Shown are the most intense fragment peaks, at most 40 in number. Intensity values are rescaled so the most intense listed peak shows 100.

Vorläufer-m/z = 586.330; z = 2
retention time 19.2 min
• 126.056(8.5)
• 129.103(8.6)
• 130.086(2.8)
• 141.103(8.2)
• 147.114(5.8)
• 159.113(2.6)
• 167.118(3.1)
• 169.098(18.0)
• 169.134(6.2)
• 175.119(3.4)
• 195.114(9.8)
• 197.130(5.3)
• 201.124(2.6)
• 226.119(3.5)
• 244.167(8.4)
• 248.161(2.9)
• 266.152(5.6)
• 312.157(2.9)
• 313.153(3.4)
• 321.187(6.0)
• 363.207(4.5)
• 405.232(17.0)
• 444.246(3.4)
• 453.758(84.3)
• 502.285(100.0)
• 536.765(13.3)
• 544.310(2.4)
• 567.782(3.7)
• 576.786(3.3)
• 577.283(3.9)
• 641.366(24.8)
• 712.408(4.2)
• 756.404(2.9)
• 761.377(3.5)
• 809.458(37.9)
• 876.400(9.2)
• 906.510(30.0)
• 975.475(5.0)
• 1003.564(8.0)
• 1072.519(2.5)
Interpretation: PAPPPAPPQATK
Posterior probability: 99%
Modified residues: none; Elemental formula: C54H86N14O15; Intensity explained: 80%; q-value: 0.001; Observed mass: 1170.645 Da
Annotation: y1-H2O+ = 129.103, y1-NH3+ = 130.086, a2+ = 141.103, y1+ = 147.114, internal PP-CO = 167.118, b2+ = 169.098, internal PP = 195.114, internal PQ = 226.119, y2+ = 248.161, b3+ = 266.152, y6++ = 321.187, b4+ = 363.207, y8++ = 405.232, y9++ = 453.758, y10++ = 502.285, y5+ = 544.310, y6+ = 641.366, y7+ = 712.408, y8+ = 809.458, y9+ = 906.510, y10+ = 1003.564

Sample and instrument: Experimental condition: run type: standard; material: synthetic tryptic peptide pool. Instrument: Orbitrap Fusion ETD, HCD. The sample consists of synthetic peptides.